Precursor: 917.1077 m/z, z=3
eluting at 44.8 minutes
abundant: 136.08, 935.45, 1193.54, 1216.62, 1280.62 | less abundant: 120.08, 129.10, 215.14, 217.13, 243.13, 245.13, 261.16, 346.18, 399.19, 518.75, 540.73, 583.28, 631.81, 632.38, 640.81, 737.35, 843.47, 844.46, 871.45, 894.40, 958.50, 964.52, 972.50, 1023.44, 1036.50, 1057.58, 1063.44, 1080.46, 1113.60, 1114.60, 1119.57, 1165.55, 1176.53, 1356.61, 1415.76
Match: ASDGK(+57.02)TNYEGLYIPFTPTSIM(+15.99)DGAK
Estimated confidence: 25%
Runners-up: (+57.02)-ASDGKTNYEGLYIPFTPTSIM(+15.99)DGAK 15%; other 60%
Observed mass: 2748.301 Da
Fragment annotation for the leading candidate: 737.35 -> y7, 935.45 -> y9, 1036.50 -> y10, 518.75 -> y10++, 1280.62 -> y12, 640.81 -> y12++, 894.40 -> b8, 1023.44 -> b9, 1080.46 -> b10, 540.73 -> b10++, 1193.54 -> b11, 1356.61 -> b12, 129.10 -> y1-H2O, 871.45 -> y9-CH4SO, 972.50 -> y10-CH4SO, 1119.57 -> y11-CH4SO, 1165.55 -> y11-H2O, 583.28 -> y11-H2O++, 1216.62 -> y12-CH4SO, 631.81 -> y12-H2O++, 1063.44 -> b10-NH3, 1176.53 -> b11-NH3, 217.13 -> internal PF-CO, 245.13 -> internal PF, 346.18 -> internal PFT, 120.08 -> imm(F), 136.08 -> imm(Y)

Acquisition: The sample originates from Prevotella intermedia ATCC 25611 = DSM 20706. Sample details: strain: ATCC 25611. The digestion used trypsin. Instrument of acquisition: Orbitrap Fusion Lumos.